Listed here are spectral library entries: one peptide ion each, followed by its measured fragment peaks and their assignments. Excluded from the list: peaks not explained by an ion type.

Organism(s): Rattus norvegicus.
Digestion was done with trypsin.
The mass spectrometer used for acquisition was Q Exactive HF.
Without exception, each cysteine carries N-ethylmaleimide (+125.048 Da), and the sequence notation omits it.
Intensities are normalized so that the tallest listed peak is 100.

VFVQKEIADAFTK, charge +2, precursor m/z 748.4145
120.081 38 immonium F
129.102 100 y1-H2O
130.086 16 y1-NH3
147.113 34 y1
219.149 40 a2
247.144 60 b2
248.163 18 y2
346.212 10 b3
466.263 13 y4
567.291 12 y10-NH3^2
625.338 10 y11^2
652.323 14 y6
689.875 11 y12-H2O^2
698.875 12 y12^2
699.376 13 y12^2 13C
731.399 11 b6
765.406 12 y7
894.455 25 y8
1022.552 22 y9
1133.582 9 y10-NH3
1150.601 10 y10
1249.669 10 y11
Reliability: 0.99

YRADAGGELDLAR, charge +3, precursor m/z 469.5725
102.055 30 immonium E
115.051 4 int. GG
136.075 39 immonium Y
158.092 7 y1-NH3
159.076 8 int. AD-CO
175.118 40 y1
187.071 16 int. AD
201.122 12 int. LD-CO
229.120 10 int. LD
244.093 6 int. DAG
246.156 24 y2
303.143 8 b2-NH3
320.170 4 b2
342.209 5 y3-NH3
359.240 58 y3
474.266 100 y4
506.235 32 b4
577.271 12 b5
587.350 43 y5
606.297 5 a6
634.293 20 b6
663.319 10 a7
691.313 39 b7
698.381 6 y6-H2O
716.393 4 y6
792.364 29 a8
820.357 54 b8
1048.466 4 b10
Reliability: 0.99

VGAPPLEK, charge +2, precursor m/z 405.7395
70.066 11 immonium P
72.081 100 immonium V
84.081 2 immonium K-NH3
86.097 11 immonium L/I
129.102 11 a2
130.086 2 y1-NH3
141.102 7 int. AP-CO
147.112 3 y1
157.097 53 b2
169.097 4 int. AP
195.113 2 int. PP
211.143 2 int. PL
226.118 2 int. GAP
228.134 6 b3
258.145 2 y2-H2O
276.154 4 y2
292.175 14 y5^2
308.197 4 int. PPL
323.170 1 int. GAPP
340.186 2 int. PLE
389.240 2 y3
437.240 6 int. PPLE
486.292 17 y4
565.335 5 y5-H2O
583.344 48 y5
654.384 3 y6
711.400 9 y7
Reliability: 0.99